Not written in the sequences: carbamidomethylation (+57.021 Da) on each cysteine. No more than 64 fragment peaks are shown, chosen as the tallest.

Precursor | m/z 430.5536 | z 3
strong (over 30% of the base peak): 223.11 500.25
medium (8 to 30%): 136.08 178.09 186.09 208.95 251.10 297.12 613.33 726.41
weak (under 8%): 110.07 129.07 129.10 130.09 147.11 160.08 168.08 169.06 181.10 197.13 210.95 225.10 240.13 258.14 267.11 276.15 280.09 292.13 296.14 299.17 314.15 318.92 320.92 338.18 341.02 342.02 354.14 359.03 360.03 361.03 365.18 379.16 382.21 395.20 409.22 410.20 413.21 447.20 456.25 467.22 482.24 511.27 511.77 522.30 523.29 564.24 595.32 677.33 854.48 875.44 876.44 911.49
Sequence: SYQGQIISHEK (0.99)
Modified residues: none
Elemental formula: C56H88N16O19
Calculated mass: 1288.6412 Da
Precursor mass error: -1.7 ppm
Bond coverage: 9 of 10
Source protein: Melanoma inhibitory activity protein 2 (MIA2, Q96PC5)
Organism: Homo sapiens
Precursor neutral mass: 1288.639 Da
Peak identities: 223.11 = a2, 500.25 = y4, 613.33 = y5, 136.08 = immonium Y, 186.09 = int. QG, 726.41 = y6, 251.10 = b2, 354.14 = int. SHE, 225.10 = int. SH, 511.77 = y9-NH3^2, 413.21 = y3, 258.14 = y2-H2O, 276.15 = y2, 511.27 = y9-H2O^2, 314.15 = int. QGQ, 147.11 = y1, 299.17 = int. GQI, 467.22 = int. ISHE, 129.10 = y1-H2O, 267.11 = int. HE, 292.13 = int. YQ, 110.07 = immonium H, 911.49 = y8, 130.09 = y1-NH3, 482.24 = y4-H2O, 564.24 = b5, 854.48 = y7, 379.16 = b3, 595.32 = y5-H2O, 456.25 = y8^2, 677.33 = b6, 338.18 = int. ISH, 395.20 = y3-H2O

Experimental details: Organism(s): Homo sapiens. Fragmentation method: HCD.